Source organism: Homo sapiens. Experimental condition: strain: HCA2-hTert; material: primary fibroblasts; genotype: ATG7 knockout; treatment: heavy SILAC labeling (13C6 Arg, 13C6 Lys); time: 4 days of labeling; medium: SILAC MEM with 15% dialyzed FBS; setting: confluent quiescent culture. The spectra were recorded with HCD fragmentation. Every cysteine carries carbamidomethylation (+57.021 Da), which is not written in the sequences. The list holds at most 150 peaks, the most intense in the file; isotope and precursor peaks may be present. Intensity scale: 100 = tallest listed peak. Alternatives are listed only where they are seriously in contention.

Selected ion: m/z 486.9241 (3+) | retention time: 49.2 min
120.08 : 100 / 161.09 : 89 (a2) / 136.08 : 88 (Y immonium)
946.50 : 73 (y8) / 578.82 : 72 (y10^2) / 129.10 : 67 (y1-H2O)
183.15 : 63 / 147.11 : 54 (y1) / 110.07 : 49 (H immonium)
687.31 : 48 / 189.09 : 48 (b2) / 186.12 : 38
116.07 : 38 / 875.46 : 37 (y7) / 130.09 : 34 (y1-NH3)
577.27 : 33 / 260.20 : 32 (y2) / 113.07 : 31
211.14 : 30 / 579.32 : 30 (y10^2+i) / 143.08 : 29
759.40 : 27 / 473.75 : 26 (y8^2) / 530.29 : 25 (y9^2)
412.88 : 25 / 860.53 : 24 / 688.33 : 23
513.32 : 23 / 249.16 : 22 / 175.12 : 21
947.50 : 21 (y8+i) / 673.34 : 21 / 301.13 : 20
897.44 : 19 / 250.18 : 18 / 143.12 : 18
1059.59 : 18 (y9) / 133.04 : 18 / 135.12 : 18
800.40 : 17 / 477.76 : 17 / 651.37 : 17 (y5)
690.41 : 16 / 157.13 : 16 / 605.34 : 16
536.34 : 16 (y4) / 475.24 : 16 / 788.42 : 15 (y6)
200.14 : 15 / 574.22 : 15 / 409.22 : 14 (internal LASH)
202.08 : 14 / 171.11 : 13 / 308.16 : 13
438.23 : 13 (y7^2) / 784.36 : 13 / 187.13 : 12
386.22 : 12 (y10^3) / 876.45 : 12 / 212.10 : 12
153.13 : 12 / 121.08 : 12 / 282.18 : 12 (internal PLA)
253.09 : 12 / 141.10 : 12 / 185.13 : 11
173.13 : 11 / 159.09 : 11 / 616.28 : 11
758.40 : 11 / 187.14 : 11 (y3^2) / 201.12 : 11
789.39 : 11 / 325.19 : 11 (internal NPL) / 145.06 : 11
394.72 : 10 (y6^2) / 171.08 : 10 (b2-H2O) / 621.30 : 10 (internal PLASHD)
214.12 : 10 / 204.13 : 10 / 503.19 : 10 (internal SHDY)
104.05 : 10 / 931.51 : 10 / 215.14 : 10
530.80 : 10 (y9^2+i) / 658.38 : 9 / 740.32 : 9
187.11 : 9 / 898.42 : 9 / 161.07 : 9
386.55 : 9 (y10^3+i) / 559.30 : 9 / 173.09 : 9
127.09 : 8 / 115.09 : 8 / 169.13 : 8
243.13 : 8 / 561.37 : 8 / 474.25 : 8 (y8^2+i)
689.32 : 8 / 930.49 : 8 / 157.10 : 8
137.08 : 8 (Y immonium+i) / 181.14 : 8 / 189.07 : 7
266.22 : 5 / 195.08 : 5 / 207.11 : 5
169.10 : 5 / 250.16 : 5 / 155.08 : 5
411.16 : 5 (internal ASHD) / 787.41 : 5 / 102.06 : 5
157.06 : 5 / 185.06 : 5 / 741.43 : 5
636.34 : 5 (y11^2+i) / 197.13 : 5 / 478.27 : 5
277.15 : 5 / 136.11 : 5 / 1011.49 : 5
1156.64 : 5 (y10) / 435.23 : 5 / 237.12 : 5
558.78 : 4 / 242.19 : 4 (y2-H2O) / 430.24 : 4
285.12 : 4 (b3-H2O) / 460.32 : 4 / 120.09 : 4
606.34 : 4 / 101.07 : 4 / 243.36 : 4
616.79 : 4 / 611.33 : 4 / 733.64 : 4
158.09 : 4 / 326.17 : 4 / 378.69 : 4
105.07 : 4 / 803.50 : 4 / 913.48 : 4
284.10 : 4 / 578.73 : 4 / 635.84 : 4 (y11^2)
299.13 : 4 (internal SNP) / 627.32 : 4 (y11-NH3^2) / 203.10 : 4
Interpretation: TSNPLASHDYILK (0.99)
PTMs: none; Molecular formula: C65H103N17O21; Monoisotopic mass: 1457.7514 Da; Matched intensity: 41%; Bond coverage: 11 of 12; Protein: Endoplasmic reticulum-Golgi intermediate compartment protein 1 (ERGIC1, Q969X5); Location: 178-190; Organism: Homo sapiens; Neutral mass: 1457.750 Da; Order taken from the database: T1-S2